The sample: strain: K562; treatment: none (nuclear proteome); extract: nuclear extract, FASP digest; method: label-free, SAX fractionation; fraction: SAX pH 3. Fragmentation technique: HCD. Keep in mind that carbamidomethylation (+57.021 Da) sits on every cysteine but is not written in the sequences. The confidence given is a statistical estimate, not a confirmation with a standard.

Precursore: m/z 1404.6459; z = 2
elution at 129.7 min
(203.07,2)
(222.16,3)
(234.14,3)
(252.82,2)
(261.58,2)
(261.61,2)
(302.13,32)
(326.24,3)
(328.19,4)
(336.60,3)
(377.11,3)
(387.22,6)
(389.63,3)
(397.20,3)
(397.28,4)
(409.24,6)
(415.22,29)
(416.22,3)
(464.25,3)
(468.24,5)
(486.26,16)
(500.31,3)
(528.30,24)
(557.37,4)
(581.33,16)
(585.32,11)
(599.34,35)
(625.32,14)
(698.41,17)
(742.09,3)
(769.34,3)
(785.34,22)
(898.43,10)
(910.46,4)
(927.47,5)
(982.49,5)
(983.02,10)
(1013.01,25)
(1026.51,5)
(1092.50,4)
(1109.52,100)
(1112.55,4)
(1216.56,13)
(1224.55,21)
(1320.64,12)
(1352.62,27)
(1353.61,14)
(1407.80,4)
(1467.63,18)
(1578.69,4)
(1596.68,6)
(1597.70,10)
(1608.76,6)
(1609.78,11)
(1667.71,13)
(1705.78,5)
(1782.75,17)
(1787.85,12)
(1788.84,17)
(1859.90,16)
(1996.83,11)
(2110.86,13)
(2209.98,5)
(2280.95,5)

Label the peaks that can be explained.
409.24,y3
625.32,y5
785.34,y6
898.43,y7
1109.52,y9
1224.55,y10
1352.62,y12
1467.63,y13
1596.68,y14
1667.71,y15
1782.75,y16
1996.83,y18
2110.86,y19
2209.98,y20
2280.95,y21
203.07,b2
302.13,b3
415.22,b4
528.30,b5
599.34,b6
698.41,b7
927.47,b9
1092.50,y9-NH3
1578.69,y14-H2O
397.20,b4-H2O
581.33,b6-H2O
910.46,b9-NH3
387.22,a4
500.31,a5
326.24,internal VIL
328.19,internal DVI
377.11,internal CSE
397.28,internal VILA
1597.70,y14 isotope

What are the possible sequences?
#1 SDVILAVNDVDAEDGADPNLCSEYVK (0.99)

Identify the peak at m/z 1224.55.
Ion: y10. m/z: 1224.55. Corresponds to the last 10 residues (DPNLCSEYVK), charge 1+.